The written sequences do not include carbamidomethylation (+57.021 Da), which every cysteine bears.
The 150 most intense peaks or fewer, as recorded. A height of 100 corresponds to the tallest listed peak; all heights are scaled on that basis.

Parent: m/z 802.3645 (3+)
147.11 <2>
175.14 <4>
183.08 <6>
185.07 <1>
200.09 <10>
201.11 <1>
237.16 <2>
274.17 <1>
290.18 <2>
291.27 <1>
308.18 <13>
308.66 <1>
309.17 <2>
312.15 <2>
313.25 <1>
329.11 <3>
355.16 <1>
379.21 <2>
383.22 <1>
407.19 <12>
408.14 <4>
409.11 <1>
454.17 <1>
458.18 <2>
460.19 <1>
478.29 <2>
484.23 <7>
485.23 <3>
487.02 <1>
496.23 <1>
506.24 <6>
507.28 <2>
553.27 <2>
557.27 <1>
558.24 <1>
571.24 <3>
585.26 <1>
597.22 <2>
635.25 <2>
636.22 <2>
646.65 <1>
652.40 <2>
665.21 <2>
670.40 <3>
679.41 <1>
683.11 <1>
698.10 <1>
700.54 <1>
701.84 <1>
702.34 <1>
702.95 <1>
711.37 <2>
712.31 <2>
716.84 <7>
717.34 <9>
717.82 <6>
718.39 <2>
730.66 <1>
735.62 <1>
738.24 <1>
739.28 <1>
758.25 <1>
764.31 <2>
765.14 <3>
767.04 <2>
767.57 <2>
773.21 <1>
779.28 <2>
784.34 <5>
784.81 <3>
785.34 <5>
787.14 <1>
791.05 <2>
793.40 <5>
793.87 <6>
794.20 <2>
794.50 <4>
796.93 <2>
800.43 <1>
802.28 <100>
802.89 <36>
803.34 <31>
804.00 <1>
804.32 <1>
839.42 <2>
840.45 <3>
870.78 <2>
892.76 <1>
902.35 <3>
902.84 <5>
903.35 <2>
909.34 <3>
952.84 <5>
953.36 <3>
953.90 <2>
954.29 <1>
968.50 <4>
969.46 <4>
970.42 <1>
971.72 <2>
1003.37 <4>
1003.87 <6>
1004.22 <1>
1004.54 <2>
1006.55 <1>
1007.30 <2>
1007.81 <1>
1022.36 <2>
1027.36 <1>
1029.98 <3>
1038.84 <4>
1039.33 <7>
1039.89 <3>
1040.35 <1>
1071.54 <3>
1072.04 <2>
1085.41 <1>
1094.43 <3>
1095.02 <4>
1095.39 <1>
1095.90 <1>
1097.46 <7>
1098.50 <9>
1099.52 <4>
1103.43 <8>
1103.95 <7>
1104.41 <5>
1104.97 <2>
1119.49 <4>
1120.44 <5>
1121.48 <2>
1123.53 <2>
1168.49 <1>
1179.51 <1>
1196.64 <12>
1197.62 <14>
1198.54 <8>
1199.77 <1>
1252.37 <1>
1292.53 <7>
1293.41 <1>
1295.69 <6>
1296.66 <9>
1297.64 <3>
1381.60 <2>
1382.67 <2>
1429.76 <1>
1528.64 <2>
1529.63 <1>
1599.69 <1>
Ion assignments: 147.11 (y(1) +K), 665.21 (y(5)), 909.34 (y(7) +DE), 1022.36 (y(8) +I), 1123.53 (y(9) +T), 1381.60 (y(11) +EE), 1528.64 (y(12) +F), 765.14 (y(12)^2), 1599.69 (y(13) +A), 902.84 (y(15)^2 +GM(+15.99)), 952.84 (y(16)^2 +T), 1003.87 (y(17)^2 +T), 1039.33 (y(18)^2 +A), 1103.43 (y(19)^2 +E), 200.09 (b(2) +AQ), 329.11 (b(3) +E), 870.78 (b(16)^2), 312.15 (b(3)-17), 383.22 (b(4)-17), 585.26 (b(6)-17), 1006.55 (b(10)-18), 1382.67 (y(11)+i), 1529.63 (y(12)+i)
Sequence: AQEATTGM(+15.99)AFEETIDENKFEK
Match probability: 99%
Other contenders: n/a
Chemical formula: C102H157N25O40S | Monoisotopic mass: 2404.0740 Da | Precursor mass error: -1.0 ppm | Cleavages seen: 13 of 20 | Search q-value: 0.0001 | From protein: 17S U2 SnRNP complex component HTATSF1 (Htatsf1, Q8BGC0) | Measured neutral mass: 2404.072 Da | Stretches of unproven order: A1-Q2, G7-M8, D15-E16, N17-E20

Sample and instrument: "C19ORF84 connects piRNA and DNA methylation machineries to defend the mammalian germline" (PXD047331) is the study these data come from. The origin of the sample is Mus musculus. Proteins were proteolysed with trypsin. Setup: Orbitrap Fusion Lumos, HCD. The fragment scans are low resolution (about ±0.5 m/z).